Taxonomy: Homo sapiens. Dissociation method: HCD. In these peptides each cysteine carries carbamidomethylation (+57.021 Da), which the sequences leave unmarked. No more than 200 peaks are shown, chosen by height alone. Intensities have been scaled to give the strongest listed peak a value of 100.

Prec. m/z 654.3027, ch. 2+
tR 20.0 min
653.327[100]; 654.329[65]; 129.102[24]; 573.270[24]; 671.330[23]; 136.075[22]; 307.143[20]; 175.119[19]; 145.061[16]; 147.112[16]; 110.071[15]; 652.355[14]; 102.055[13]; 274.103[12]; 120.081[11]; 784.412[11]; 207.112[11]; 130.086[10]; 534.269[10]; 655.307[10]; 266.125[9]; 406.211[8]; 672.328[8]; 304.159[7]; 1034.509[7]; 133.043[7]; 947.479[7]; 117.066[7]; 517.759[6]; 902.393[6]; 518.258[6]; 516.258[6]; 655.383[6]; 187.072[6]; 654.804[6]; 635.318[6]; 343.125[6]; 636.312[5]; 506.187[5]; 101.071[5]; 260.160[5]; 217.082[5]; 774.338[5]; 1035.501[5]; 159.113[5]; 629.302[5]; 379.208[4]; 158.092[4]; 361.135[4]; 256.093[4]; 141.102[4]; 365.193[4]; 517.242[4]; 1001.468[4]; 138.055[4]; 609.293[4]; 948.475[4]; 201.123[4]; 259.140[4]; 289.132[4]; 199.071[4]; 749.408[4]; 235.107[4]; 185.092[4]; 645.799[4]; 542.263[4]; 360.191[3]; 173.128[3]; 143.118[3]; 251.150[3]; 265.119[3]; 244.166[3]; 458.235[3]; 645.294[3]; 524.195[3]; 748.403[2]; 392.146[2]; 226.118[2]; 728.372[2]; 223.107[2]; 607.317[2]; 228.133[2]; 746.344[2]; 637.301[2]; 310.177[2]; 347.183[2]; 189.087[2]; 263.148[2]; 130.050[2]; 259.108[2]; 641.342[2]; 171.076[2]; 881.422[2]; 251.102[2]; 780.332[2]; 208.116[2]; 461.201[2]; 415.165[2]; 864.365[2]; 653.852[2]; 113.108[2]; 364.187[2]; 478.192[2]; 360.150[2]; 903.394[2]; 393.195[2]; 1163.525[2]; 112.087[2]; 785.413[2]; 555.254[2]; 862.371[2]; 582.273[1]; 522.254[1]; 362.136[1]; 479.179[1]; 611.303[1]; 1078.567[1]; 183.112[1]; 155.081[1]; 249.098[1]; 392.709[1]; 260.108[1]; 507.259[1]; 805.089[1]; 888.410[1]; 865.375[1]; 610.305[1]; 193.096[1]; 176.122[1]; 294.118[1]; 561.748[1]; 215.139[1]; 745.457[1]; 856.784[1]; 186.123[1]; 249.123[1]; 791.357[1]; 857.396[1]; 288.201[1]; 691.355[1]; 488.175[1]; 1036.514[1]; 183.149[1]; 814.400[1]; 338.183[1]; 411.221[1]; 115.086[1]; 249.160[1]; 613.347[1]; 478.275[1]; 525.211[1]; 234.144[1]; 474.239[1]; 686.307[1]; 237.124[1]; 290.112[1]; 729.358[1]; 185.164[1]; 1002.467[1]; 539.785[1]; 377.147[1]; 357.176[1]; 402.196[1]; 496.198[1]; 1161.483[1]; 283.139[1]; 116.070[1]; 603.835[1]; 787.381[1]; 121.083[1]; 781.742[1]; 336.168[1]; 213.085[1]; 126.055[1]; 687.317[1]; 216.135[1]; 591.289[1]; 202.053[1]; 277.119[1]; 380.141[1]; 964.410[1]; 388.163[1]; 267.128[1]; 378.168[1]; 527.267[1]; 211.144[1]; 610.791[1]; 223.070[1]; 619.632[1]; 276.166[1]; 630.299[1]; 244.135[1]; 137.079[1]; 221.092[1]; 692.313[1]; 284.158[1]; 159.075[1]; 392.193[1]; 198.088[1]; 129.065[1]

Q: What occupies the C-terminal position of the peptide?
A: Lysine, K.

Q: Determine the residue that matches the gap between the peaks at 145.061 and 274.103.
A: The residue mass of glutamate (E) is 129.043, which matches the gap of 129.042.

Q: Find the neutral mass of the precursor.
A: 1306.591 Da, i.e. (m/z − 1.00728) × 2.

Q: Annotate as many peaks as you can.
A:
101.071,Q immonium
102.055,E immonium
110.071,H immonium
117.066,a2
129.102,y1-H2O
130.086,y1-NH3
133.043,C(cam) immonium
136.075,Y immonium
137.079,Y immonium+i
145.061,b2
147.112,y1
159.075,GE-CO internal
187.072,GE internal
189.087,ES-CO internal
199.071,ES-H2O internal
217.082,ES internal
223.107,SY-CO internal
228.133,QV internal
251.102,SY internal
251.150,IH internal
256.093,b3-H2O
260.108,VC internal
266.125,HQ internal
267.128,HQ internal+i
274.103,b3
289.132,y2-H2O
307.143,y2
336.168,y5(2+)
343.125,b4-H2O
361.135,b4
362.136,b4+i
364.187,SYI internal
365.193,HQV internal
379.208,IHQ internal
388.163,QVC internal
392.709,y6(2+)
406.211,y3
474.239,y7(2+)
478.275,IHQV internal
506.187,b5-H2O
516.258,y4-H2O
517.242,y4-NH3
517.759,y8(2+)
518.258,y8(2+)+i
524.195,b5
534.269,y4
573.270,y9-H2O(2+)
582.273,y9(2+)
610.791,y10(2+)
645.294,parent-H2O(2+)
645.799,parent-NH3(2+)
671.330,y5
672.328,y5+i
746.344,a7
774.338,b7
784.412,y6
785.413,y6+i
902.393,b8
903.394,b8+i
947.479,y7
948.475,y7+i
1001.468,b9
1002.467,b9+i
1034.509,y8

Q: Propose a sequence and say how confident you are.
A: SGESYIHQVCK [almost certain, 99%]

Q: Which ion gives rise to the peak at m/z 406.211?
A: The peak at m/z 406.211 is assigned to y3, which represents the last 3 residues (VCK), charge 1+.

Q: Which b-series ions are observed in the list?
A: b2, b3, b4, b5, b7, b8 and b9.